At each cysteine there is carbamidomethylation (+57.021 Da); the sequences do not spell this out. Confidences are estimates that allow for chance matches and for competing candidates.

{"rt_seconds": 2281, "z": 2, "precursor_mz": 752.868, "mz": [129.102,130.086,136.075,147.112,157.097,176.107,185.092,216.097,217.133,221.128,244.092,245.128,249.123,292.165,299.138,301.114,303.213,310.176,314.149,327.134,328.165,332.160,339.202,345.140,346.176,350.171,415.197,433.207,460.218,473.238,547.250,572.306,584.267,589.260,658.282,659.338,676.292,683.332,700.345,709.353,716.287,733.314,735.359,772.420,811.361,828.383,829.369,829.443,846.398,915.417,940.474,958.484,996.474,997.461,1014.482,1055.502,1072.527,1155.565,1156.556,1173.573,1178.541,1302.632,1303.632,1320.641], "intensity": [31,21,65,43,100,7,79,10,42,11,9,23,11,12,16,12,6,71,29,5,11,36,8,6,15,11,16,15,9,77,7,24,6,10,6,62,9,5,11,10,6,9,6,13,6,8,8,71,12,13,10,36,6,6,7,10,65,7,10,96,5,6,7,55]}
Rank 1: SPFTNEGISVYYK
Probability: 0.99
Elemental formula: C70H101N15O22
Monoisotopic mass: 1503.7246 Da
Cleavages seen: 12 of 12
Source protein: TonB-dependent receptor (Fjoh_0821, A5FLQ6)
Location: 229-241
Neutral mass: 1503.721 Da
Ions assigned: 147.11 (y1) | 310.18 (y2) | 473.24 (y3) | 572.31 (y4) | 659.34 (y5) | 772.42 (y6) | 829.44 (y7) | 958.48 (y8) | 1072.53 (y9) | 1173.57 (y10) | 1320.64 (y11) | 709.35 (y12^2+) | 185.09 (b2) | 332.16 (b3) | 433.21 (b4) | 547.25 (b5) | 676.29 (b6) | 733.31 (b7) | 846.40 (b8) | 129.10 (y1-H2O) | 130.09 (y1-NH3) | 292.17 (y2-H2O) | 940.47 (y8-H2O) | 1055.50 (y9-NH3) | 1155.57 (y10-H2O) | 1156.56 (y10-NH3) | 1302.63 (y11-H2O) | 700.35 (y12-H2O^2+) | 314.15 (b3-H2O) | 415.20 (b4-H2O) | 658.28 (b6-H2O) | 716.29 (b7-NH3) | 828.38 (b8-H2O) | 829.37 (b8-NH3) | 915.42 (b9-H2O) | 1014.48 (b10-H2O) | 1178.54 (b11-NH3) | 157.10 (a2) | 216.10 (int TN) | 217.13 (int PF-CO) | 221.13 (int FT-CO) | 244.09 (int NE) | 245.13 (int PF) | 249.12 (int FT) | 299.14 (int YY-CO) | 301.11 (int NEG) | 327.13 (int YY) | 328.17 (int PFT-H2O) | 345.14 (int TNE) | 346.18 (int PFT) | 350.17 (int SVY) | 460.22 (int PFTN) | 589.26 (int PFTNE) | 136.08 (Imm-Y) | 1303.63 (y11-H2O iso1)

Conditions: This sample is of Flavobacterium johnsoniae UW101 origin. Sample details: strain: UW101; extract: SDS-PAGE gel bands, trypsin digest. The protease used was trypsin. Instrument of acquisition: Orbitrap Fusion Lumos.